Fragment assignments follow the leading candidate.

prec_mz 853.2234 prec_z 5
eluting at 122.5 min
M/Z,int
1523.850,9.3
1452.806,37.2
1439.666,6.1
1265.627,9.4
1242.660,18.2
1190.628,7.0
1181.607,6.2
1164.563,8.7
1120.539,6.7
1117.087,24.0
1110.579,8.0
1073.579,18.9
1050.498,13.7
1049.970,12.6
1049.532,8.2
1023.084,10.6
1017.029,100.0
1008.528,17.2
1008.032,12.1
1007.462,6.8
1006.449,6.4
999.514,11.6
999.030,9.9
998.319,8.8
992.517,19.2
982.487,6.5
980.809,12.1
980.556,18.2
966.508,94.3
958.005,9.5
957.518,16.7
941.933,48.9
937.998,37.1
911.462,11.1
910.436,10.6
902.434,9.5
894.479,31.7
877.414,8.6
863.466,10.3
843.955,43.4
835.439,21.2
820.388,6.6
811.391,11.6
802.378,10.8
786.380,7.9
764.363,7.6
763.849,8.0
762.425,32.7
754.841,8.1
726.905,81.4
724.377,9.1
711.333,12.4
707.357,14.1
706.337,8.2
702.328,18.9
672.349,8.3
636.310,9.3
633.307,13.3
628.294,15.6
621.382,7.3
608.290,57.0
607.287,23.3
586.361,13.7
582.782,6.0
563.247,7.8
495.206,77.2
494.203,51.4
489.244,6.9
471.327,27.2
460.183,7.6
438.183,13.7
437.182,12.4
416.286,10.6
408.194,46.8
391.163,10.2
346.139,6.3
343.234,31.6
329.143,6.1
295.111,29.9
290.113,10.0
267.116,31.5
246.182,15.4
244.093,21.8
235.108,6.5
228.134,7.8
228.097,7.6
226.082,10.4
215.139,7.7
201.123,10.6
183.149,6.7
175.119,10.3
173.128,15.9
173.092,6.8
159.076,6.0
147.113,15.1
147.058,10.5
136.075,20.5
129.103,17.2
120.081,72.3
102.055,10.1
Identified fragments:
- y19^2+, 1017.03
- y18^2+, 966.51
- y13^2+, 726.91
- F immonium, 120.08
- b16^2+, 941.93
- b3, 408.19
- y15^2+, 843.96
- y13, 1452.81
- y17^2+, 938.00
- y14^2+, 762.43
- y16^2+, 894.48
- y3, 343.23
- a2, 267.12
- b2, 295.11
- y4, 471.33
- y21^2+, 1117.09
- NE internal, 244.09
- y15-NH3^2+, 835.44
- Y immonium, 136.08
- b8, 992.52
- y20^2+, 1073.58
- y11, 1242.66
- y19-NH3^2+, 1008.53
- y1-H2O, 129.10
- SL-CO internal, 173.13
- y2, 246.18
- y1, 147.11
- y5, 586.36
- b11^2+, 633.31
- b18-H2O^2+, 1049.97
- b12-H2O^2+, 711.33
- y19-H2O^2+, 1008.03
- b14-H2O^2+, 811.39
- SL internal, 201.12
- NE-H2O internal, 226.08
- b7, 863.47
- NEF internal, 391.16
- E immonium, 102.06
- y18-NH3^2+, 958.01
- y14, 1523.85
- b5, 636.31
- b10, 1164.56
- b15^2+, 877.41
- b9, 1049.53
- b13-H2O^2+, 754.84
- b13^2+, 763.85
- LN internal, 228.13
- IT internal, 215.14
- y22^2+, 1190.63
- b14^2+, 820.39
- FS internal, 235.11
- b17-H2O^2+, 1006.45
- y22-H2O^2+, 1181.61
- b12, 1439.67
- TG internal, 159.08
- b10^2+, 582.78
Rank 1: M[Oxidation]FILDKVEGDTC[Propionamide]SLNEFSITGSTYAPIGEVQKDDKPVK
Confidence: 0.90
Mods: oxidation on M1 and propionamide on C12 | Precursor error: -0.1 ppm | Intensity explained: 67% | Bonds covered: 28 of 37 | From protein: Sarcoplasmic/endoplasmic reticulum calcium ATPase 2 (Atp2a2, O55143) | Residues: 366-403 | Precursor neutral mass: 4261.081 Da | Order not fixed by the main ion series: M1-F2, L4-D5, K6-V7, P26-I27, G28-D33

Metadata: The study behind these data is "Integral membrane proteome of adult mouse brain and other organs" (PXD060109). Source species: Mus musculus. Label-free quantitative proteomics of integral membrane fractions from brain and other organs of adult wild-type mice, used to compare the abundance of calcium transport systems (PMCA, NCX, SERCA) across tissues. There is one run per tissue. The sample: genotype: wild type; material: heart; extract: integral membrane fraction (carbonate-extracted); time: adult. Peptides were generated by digestion with trypsin.